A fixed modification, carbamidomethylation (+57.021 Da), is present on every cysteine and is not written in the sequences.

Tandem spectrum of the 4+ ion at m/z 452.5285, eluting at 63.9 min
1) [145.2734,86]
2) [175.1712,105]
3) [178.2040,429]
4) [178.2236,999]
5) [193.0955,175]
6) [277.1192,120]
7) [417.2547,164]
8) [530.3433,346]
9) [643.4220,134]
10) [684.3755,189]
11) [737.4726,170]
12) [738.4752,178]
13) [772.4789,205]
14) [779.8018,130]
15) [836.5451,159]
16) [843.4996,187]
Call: LAVRPLSVQAEILK[GG]R
Match confidence: 0.99
Close rivals: n/a
Theoretical neutral mass: 1806.0840 Da
Error: +0.5 ppm
Bonds covered: 7 of 14
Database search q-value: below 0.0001
Protein match: Tyrosine-protein phosphatase non-receptor type 13 (PTPN13, Q12923)
Protein positions: 920-934
Taxon: Homo sapiens
Precursor neutral mass: 1806.085 Da
Annotated peaks:
417.25	y2
530.34	y3
643.42	y4
737.47	b7
772.48	y5
836.55	b8
843.50	y6

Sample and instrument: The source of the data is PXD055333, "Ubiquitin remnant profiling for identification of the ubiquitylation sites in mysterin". The biological material was derived from Homo sapiens. Sample conditions: strain: HEK293T; material: cells; genotype: mysterin ATPase mutant (K2426A/K2775A) overexpression; extract: K-ε-GG ubiquitin remnant peptide enrichment. Proteins were digested with trypsin. Instrument: Orbitrap Fusion Lumos (fragmentation by HCD).